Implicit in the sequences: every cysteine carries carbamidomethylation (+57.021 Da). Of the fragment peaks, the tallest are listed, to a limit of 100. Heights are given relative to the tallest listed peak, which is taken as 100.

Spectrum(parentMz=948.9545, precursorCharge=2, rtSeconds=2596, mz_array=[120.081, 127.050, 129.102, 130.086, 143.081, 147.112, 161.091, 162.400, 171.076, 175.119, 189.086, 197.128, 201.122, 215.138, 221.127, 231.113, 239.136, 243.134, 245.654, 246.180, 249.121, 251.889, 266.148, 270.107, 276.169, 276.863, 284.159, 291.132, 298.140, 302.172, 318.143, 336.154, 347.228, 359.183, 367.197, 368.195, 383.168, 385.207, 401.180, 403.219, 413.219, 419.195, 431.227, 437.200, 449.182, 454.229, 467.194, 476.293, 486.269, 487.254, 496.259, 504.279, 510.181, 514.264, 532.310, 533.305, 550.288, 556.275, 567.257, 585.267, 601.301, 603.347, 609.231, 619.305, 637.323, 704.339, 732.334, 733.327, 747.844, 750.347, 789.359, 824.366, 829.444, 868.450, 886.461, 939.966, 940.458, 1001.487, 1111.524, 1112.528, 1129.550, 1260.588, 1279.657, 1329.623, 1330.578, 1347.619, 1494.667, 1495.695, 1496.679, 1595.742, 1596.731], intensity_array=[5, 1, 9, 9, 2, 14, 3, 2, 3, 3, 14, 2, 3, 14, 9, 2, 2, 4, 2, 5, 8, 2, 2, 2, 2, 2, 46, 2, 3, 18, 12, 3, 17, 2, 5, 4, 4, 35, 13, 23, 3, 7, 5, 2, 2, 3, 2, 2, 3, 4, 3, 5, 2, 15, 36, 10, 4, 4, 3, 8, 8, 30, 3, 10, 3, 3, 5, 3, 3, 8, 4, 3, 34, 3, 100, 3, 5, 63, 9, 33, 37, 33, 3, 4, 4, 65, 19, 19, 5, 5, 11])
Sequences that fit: {"TSLTFSMQDGPEAGQTVK": 0.99}
Chemical formula: C80H129N21O30S
Matched intensity: 80%
From protein: Bis(5'-adenosyl)-triphosphatase (FHIT, P49789)
Measured neutral mass: 1895.894 Da
Residues whose order the peaks leave open: T1-S2, P11-E12, G14-Q15
Explained peaks:
ion	m/z
y9	886.461
y13	1347.619
y10	1001.487
b3-H2O	284.159
y11	1129.550
y5	532.310
b4-H2O	385.207
y8	829.444
y12	1260.588
y11-NH3	1112.528
y6	603.347
b4	403.219
y14	1494.667
b3	302.172
y3	347.228
b2	189.086
internal LT	215.138
y1	147.112
internal TFS-H2O	318.143
b6-H2O	619.305
y1-NH3	130.086
y1-H2O	129.102
internal TF-CO	221.127
y11-H2O	1111.524
internal TF	249.121
b7-H2O	750.347
y2	246.180
Imm-F	120.081
precursor-NH3^2+	940.458
y15	1595.742
y13-NH3	1330.578
y13-H2O	1329.623
y15-H2O^2+	789.359
b5	550.288
y11-H2O^2+	556.275
precursor-H2O^2+	939.966
b6	637.323
y9-H2O	868.450
a2	161.091
b2-H2O	171.076
internal SL	201.122
internal TFS	336.154
internal PEA	298.140
y14^2+	747.844
internal TF-H2O	231.113
internal LT-H2O	197.128
internal TFSM	467.194
internal DGP	270.107

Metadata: The biological material was derived from Homo sapiens. Fragmentation | HCD.